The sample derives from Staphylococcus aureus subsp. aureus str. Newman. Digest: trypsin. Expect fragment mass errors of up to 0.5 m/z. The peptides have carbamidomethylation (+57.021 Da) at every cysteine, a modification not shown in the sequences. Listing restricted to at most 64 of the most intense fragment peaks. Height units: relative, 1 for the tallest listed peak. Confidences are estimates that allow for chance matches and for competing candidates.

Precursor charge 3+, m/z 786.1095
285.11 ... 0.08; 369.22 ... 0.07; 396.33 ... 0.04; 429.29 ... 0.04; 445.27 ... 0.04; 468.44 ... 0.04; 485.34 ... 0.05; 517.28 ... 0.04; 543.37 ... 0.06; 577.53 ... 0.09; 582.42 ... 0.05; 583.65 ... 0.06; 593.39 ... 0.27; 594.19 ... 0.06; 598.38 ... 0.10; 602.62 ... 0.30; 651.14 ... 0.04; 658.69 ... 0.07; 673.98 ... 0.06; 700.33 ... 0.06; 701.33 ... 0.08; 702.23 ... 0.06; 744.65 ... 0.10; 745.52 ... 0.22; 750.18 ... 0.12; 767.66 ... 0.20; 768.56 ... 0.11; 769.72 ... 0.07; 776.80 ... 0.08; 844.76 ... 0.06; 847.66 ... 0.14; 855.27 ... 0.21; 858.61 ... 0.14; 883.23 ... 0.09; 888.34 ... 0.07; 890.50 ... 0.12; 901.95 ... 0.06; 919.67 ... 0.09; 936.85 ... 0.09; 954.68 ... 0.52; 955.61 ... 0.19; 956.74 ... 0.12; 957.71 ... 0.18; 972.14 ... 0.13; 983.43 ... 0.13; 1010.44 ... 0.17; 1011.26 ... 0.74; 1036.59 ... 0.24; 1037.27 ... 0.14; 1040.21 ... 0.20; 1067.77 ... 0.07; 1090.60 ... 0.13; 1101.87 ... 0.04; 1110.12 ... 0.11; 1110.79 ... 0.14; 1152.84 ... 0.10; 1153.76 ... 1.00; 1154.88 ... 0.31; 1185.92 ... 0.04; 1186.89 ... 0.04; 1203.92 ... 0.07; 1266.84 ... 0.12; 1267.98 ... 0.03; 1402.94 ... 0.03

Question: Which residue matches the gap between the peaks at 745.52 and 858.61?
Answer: The gap comes to 113.09. The residue that fits is leucine or isoleucine (L/I), residue mass 113.08.

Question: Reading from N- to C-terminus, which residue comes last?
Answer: Arginine, symbol R.

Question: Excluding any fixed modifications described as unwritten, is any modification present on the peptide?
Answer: Yes, report a heavy SILAC label on K10 and a heavy SILAC label on R21.

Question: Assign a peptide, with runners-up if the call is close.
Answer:
#1 HFEAIADAVK[Label:13C(6)15N(2)]LPVVLYNVPSR[Label:13C(6)15N(4)] | confident

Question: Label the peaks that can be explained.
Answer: 1153.76 is y10, 954.68 is b9, 1154.88 is y10 13C, 602.62 is b11^2+, 593.39 is b11-18^2+, 1036.59 is y19^2+, 745.52 is y6, 855.27 is b8, 955.61 is b9 13C, 957.71 is y8, 858.61 is y7, 1090.60 is b10, 972.14 is y18^2+, 1266.84 is y11, 750.18 is b14^2+, 1110.12 is y20^2+, 598.38 is b5, 936.85 is y17^2+, 577.53 is y10^2+, 285.11 is b2, 888.34 is b16^2+, 1203.92 is b11, 369.22 is y3, 844.76 is y15^2+, 582.42 is y5, 485.34 is b4, 651.14 is b12^2+, 468.44 is y4, 1402.94 is y12, 1267.98 is y11 13C

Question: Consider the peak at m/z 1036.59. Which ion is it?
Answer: At m/z 1036.59 the ion is y19^2+, which denotes the last 19 residues (EAIADAVKLPVVLYNVPSR), charge 2+.

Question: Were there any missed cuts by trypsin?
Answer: None were missed.

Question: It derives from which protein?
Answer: 4-hydroxy-tetrahydrodipicolinate synthase (dapA, A6QGU6), residues 120 to 140.